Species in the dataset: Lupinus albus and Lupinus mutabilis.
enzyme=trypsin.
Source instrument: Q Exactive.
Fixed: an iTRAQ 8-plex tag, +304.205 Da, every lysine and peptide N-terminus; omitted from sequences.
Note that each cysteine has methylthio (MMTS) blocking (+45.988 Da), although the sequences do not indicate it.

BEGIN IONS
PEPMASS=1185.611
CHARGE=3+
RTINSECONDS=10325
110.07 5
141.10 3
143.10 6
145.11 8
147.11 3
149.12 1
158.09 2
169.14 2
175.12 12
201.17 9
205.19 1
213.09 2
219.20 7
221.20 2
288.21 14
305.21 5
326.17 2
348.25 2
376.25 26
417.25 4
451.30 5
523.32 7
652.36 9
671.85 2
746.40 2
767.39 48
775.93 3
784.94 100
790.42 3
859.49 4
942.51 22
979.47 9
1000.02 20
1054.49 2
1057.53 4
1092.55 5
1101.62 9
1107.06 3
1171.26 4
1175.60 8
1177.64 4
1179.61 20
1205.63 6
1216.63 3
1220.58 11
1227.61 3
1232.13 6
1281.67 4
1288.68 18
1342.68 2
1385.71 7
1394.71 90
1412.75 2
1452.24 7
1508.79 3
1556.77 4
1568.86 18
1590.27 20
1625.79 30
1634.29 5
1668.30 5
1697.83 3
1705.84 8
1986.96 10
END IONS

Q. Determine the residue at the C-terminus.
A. R (arginine).

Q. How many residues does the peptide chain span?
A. 28 residues.

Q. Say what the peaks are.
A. 175.12 = y1 | 288.21 = y2 | 417.25 = y3 | 746.40 = y6 | 859.49 = y7 | 1101.62 = y9 | 1216.63 = y10 | 1568.86 = y13 | 784.94 = y13^2 | 942.51 = y16^2 | 1000.02 = y17^2 | 1057.53 = y18^2 | 1107.06 = y19^2 | 1175.60 = y20^2 | 1232.13 = y21^2 | 1288.68 = y22^2 | 1394.71 = y24^2 | 1452.24 = y25^2 | 1590.27 = y27^2 | 376.25 = b1 | 523.32 = b2 | 652.36 = b3 | 767.39 = b4 | 979.47 = b6 | 1092.55 = b7 | 1205.63 = b8 | 1342.68 = b9 | 671.85 = b9^2 | 1556.77 = b11 | 1986.96 = b15 | 1227.61 = b19^2 | 1634.29 = b26^2 | 158.09 = y1-17 | 775.93 = y13-18^2 | 1385.71 = y24-18^2 | 1625.79 = b26-17^2 | 348.25 = a1 | 1177.64 = a8 | 1179.61 = precursor-18^3 | 213.09 = DP internal | 326.17 = PDI internal | 110.07 = Imm-H | 305.21 = tag ion

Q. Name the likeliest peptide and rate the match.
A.
  AFEDPDIIHVDDTVDPVRDLEIISEELR 0.99

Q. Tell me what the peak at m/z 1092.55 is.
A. You are looking at b7 at m/z 1092.55, which corresponds to the first 7 residues (AFEDPDI), charge 1+.